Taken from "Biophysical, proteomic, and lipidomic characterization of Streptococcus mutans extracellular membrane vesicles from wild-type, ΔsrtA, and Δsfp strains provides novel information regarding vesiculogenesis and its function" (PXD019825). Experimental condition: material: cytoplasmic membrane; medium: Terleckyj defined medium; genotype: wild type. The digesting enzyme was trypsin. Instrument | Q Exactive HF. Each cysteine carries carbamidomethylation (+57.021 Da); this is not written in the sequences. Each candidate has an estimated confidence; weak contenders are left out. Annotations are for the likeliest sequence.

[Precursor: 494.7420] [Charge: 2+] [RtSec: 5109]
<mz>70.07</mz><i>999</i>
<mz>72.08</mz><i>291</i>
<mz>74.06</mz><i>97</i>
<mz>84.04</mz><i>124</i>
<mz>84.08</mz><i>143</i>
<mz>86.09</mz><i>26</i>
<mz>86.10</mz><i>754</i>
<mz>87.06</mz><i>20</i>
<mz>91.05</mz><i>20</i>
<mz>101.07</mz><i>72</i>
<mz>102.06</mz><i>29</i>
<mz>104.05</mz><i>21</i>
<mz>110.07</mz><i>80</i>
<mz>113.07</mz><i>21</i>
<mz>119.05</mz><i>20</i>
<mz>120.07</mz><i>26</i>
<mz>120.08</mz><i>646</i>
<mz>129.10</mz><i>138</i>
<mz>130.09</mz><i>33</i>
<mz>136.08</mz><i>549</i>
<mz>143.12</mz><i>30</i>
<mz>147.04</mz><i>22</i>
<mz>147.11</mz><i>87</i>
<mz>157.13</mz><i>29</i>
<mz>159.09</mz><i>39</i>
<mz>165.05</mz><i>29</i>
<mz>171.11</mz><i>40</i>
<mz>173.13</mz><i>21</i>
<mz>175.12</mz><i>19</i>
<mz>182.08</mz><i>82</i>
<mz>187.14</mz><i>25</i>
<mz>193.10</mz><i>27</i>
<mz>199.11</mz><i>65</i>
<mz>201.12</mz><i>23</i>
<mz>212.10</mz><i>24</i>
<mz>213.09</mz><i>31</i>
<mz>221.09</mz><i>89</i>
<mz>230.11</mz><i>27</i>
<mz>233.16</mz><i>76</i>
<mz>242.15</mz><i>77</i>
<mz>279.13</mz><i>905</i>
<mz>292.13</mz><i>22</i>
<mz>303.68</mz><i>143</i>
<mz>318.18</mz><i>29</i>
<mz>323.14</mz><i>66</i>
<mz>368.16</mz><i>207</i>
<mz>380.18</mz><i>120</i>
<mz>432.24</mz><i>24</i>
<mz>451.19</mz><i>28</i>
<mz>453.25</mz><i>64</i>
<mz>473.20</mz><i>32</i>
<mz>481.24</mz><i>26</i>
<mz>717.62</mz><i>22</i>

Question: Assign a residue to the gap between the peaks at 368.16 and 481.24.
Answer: The separation is 113.08, consistent with leucine or isoleucine (L/I) at residue mass 113.08.

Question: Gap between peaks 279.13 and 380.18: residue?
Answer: Between the peaks lies a gap of 101.05, matching threonine (T), for which the residue mass is 101.05.

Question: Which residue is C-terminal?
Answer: Tyrosine, written Y.

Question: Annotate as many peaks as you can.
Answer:
- y1, 182.08
- y2, 279.13
- y3, 380.18
- b2, 221.09
- b3, 368.16
- b4, 481.24
- a2, 193.10
- a4, 453.25
- internal-TP-CO, 171.11
- internal-TP, 199.11
- internal-QT-H2O, 212.10
- internal-QT, 230.11
- internal-IQ, 242.15
- internal-GFI, 318.18
- imm(P), 70.07
- imm(T), 74.06
- imm(Q-NH3), 84.04
- imm(L/I), 86.10
- imm(Q), 101.07
- imm(F), 120.08
- imm(Y), 136.08

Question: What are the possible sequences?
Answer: YGFIQTPY [very strong]

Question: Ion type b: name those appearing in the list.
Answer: b2, b3 and b4.

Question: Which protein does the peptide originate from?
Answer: DNA-directed RNA polymerase subunit beta (rpoB, Q8DS46), residues 544 to 551.

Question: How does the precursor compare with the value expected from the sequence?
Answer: The deviation from the calculated m/z of 494.7424 is -0.7 ppm.